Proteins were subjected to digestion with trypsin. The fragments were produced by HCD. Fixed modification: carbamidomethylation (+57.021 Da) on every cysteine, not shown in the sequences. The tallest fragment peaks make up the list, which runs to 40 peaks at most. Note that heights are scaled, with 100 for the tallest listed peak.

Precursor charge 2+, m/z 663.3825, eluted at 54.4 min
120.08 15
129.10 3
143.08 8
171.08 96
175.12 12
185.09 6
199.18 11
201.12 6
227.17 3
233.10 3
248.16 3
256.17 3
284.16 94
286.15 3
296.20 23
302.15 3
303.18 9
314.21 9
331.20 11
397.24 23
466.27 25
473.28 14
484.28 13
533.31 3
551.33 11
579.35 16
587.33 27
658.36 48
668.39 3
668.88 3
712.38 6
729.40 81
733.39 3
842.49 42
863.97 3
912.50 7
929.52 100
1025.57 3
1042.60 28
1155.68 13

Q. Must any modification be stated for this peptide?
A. Yes. Reportable: acetylation on the N-terminus.

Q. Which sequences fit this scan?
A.
* [Acetyl]-QLLSLAANGIQR (99%)

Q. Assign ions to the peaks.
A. a1 at 143.08; b1 at 171.08; y1 at 175.12; int(LL-CO) at 199.18; int(LS) at 201.12; int(LL) at 227.17; a2 at 256.17; b2 at 284.16; y2-NH3 at 286.15; int(LLS-H2O) at 296.20; y2 at 303.18; int(LLS) at 314.21; b3 at 397.24; b4-H2O at 466.27; y4 at 473.28; b4 at 484.28; b5-H2O at 579.35; y5 at 587.33; y6 at 658.36; b6 at 668.39; y7-NH3 at 712.38; y7 at 729.40; y8 at 842.49; y9 at 929.52; y10-NH3 at 1025.57; y10 at 1042.60; y11 at 1155.68

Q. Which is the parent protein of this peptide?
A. Nucleoporin p58/p45 (NUP58, Q9BVL2), residues 292 to 303.